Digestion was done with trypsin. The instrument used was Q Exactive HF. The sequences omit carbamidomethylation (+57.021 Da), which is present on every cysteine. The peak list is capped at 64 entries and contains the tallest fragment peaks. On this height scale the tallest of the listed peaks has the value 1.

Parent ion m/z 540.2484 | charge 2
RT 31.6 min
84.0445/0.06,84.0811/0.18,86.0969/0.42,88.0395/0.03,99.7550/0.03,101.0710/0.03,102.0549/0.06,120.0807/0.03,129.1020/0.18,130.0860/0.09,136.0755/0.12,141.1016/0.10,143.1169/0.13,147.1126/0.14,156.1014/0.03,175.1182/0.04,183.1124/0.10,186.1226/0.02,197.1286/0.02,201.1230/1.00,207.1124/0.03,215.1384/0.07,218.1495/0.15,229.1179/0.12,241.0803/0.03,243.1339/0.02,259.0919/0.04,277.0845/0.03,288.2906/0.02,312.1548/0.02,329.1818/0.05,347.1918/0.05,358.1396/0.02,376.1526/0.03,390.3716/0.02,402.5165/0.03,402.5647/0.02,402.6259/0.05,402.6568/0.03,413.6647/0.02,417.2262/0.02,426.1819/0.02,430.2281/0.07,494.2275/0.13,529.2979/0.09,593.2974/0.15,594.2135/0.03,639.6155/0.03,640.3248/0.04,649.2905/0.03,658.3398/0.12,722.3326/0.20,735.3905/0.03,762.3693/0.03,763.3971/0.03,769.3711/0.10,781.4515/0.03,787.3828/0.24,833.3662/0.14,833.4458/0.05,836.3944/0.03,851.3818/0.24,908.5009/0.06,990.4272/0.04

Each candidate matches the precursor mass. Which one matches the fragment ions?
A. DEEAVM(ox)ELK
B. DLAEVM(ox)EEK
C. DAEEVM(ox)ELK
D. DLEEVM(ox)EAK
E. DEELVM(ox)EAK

D, i.e. DLEEVM(ox)EAK. Matching the b and y ions to the spectrum gives 1 for A, 3 for B, 1 for C, 8 for D and 5 for E.

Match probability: 0.99
Ion assignments:
ion	m/z
Imm-E-H2O	84.0445
Imm-K-NH3	84.0811
Imm-L/I	86.0969
a1	88.0395
Imm-E	102.0549
y1-H2O	129.1020
y1-NH3	130.0860
y1	147.1126
a2	201.1230
int LE-CO	215.1384
y2	218.1495
b2	229.1179
int EE-H2O	241.0803
int LE	243.1339
int EE	259.0919
int M(ox)E	277.0845
y3-H2O	329.1818
y3	347.1918
int EVM(ox)-H2O	358.1396
int EVM(ox)	376.1526
y4-CH4SO	430.2281
y4	494.2275
y5-CH4SO	529.2979
y5	593.2974
y6-CH4SO	658.3398
y6	722.3326
y7-CH4SO	787.3828
y7-H2O	833.3662
y7	851.3818